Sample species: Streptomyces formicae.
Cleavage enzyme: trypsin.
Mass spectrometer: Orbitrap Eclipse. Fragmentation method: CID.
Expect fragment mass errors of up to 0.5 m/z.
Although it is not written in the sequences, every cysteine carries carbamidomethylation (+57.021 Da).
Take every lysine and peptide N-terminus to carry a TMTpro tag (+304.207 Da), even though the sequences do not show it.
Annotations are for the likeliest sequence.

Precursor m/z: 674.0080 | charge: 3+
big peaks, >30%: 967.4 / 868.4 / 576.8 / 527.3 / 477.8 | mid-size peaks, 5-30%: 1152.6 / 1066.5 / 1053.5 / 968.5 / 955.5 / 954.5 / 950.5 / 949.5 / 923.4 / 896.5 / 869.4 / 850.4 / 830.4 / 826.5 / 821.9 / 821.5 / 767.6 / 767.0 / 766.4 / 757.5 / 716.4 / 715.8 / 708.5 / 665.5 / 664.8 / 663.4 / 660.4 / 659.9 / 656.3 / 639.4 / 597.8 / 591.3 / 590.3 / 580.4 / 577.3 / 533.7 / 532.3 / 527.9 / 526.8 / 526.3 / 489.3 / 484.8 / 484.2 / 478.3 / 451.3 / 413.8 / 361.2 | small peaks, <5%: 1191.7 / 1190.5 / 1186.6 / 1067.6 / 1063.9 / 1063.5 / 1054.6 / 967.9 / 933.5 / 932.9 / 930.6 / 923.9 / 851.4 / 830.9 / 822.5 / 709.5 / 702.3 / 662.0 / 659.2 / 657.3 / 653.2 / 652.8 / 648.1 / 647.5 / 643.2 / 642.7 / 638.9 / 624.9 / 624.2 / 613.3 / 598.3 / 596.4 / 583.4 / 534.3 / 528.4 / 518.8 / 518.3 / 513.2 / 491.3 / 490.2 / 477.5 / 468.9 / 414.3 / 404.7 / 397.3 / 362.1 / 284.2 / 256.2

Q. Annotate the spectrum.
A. 361.2 is y(2) | 362.1 is y(2) isotope | 413.8 is b(5)(2+) | 477.8 is b(6)(2+) | 484.2 is y(7)(2+) | 489.3 is y(3) | 490.2 is y(3) isotope | 491.3 is b(2) | 527.3 is b(7)(2+) | 533.7 is y(8)(2+) | 576.8 is b(8)(2+) | 590.3 is y(4) | 591.3 is y(4) isotope | 597.8 is y(9)(2+) | 663.4 is b(4) | 715.8 is b(10)(2+) | 766.4 is b(11)(2+) | 821.5 is b(12)-18(2+) | 826.5 is b(5) | 850.4 is y(6)-18 | 868.4 is y(6) | 869.4 is y(6) isotope | 954.5 is b(6) | 955.5 is b(6) isotope | 967.4 is y(7) | 1053.5 is b(7) | 1054.6 is b(7) isotope | 1066.5 is y(8) | 1067.6 is y(8) isotope | 1152.6 is b(8)

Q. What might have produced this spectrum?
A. SVDGYQVVDYTQWR, firm, 99%

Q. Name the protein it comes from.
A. Antibiotic biosynthesis monooxygenase domain protein (KY5_6673, A0A291QJ06), residues 53 to 66.

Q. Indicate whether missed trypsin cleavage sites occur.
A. No.

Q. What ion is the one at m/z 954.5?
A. That peak, m/z 954.5, is b(6): the first 6 residues (SVDGYQ), charge 1+.

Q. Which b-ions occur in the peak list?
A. b2, b4, b5, b6, b7, b8, b10 and b11.